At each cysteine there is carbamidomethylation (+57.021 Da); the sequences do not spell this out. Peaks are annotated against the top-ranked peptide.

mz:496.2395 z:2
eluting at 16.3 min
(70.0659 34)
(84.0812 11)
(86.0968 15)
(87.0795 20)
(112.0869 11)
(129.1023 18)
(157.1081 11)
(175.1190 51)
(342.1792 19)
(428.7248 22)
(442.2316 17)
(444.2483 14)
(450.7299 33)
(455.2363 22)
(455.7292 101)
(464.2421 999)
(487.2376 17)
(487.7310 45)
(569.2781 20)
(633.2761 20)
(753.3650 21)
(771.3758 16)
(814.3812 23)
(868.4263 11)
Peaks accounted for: 175.12 is y1 +R; 633.28 is b5; 157.11 is y1-H2O; 342.18 is y3-NH3; 455.24 is y4-H2O; 771.38 is y7-CH4SO; 569.28 is b5-CH4SO; 753.37 is b7-CH4SO; 464.24 is prec-CH4SO++; 487.24 is prec-H2O++; 487.73 is prec-NH3++; 70.07 is immonium P; 112.09 is immonium R-NH3
First choice: RM[+15.9949]NTNPSR (90%)
Modifications: oxidation on M2
Molecular formula: C37H66N16O14S
Cleavages seen: 2 of 7
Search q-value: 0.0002
Source protein: Large ribosomal subunit protein uL13 (RPL13A, P40429)
Protein positions: 61-68
Stretches of unproven order: R1-N5, P6-S7

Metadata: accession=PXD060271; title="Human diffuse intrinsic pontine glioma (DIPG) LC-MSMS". In terms of species, the sample is from Homo sapiens. Proteolysis was carried out with trypsin. Instrument: Q Exactive HF (fragmentation by HCD).